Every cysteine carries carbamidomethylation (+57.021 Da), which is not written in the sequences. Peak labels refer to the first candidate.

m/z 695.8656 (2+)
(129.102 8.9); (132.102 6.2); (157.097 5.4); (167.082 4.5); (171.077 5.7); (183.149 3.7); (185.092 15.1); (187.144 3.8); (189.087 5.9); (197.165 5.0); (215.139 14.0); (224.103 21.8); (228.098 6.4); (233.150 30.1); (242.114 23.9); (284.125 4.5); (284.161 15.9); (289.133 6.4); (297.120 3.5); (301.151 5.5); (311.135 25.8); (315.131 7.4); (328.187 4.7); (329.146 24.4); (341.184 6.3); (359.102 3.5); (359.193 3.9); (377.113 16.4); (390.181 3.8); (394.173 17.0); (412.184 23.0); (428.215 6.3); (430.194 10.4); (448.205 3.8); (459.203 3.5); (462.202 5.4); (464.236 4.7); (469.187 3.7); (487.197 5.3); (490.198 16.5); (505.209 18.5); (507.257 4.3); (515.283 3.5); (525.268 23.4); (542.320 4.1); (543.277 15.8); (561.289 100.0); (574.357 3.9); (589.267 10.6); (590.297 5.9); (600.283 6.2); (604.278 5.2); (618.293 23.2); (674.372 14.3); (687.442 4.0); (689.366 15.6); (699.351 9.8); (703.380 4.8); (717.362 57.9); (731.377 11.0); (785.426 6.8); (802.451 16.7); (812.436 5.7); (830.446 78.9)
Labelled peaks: 132.102 -> y1 | 233.150 -> y2 | 464.236 -> y5 | 561.289 -> y6 | 674.372 -> y7 | 289.133 -> b2 | 390.181 -> b3 | 505.209 -> b4 | 618.293 -> b5 | 717.362 -> b6 | 830.446 -> b7 | 215.139 -> y2-H2O | 359.193 -> y4-H2O | 543.277 -> y6-H2O | 487.197 -> b4-H2O | 600.283 -> b5-H2O | 699.351 -> b6-H2O | 812.436 -> b7-H2O | 590.297 -> a5 | 689.366 -> a6 | 802.451 -> a7 | 157.097 -> internal PS-CO | 167.082 -> internal PS-H2O | 171.077 -> internal ST-H2O | 185.092 -> internal PS | 189.087 -> internal ST | 224.103 -> internal PSG-H2O | 242.114 -> internal PSG | 328.187 -> internal DLV | 329.146 -> internal PSGS | 359.102 -> internal CTD-H2O | 377.113 -> internal CTD | 430.194 -> internal PSGST | 490.198 -> internal CTDL
Candidate: KCTDLVIPSGSTL - firm
PTMs: only the fixed ones; Molecular formula: C59H103N15O21S; Mass error: -0.5 ppm; Explained intensity: 71%; Bonds covered: 9 of 12; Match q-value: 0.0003

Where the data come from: Species sampled: Caenorhabditis elegans. The study asks whether the disordered C-terminal domain of the synaptonemal complex protein SYP-4 carries phosphorylation sites that regulate meiotic crossovers in C. elegans. HA-tagged SYP-4 was immunoprecipitated from meiotic nuclei of synchronised young adults (three biological replicates; two trypsin-digested, one chymotrypsin-digested) and analysed for phosphosites. There are no treatment or genotype comparisons. Sample details: strain: syp-4::ha(ie29); gfp::cosa-1(meIs8); genotype: HA-tagged SYP-4, GFP-tagged COSA-1; material: meiotic nuclei from germline; time: young adult (48 hours after L1); medium: peptone-enriched nematode growth medium with E. coli OP50; treatment: bait: anti-HA antibody (SYP-4::HA); extract: anti-HA immunoprecipitation, in-gel digestion. Digest: chymotrypsin.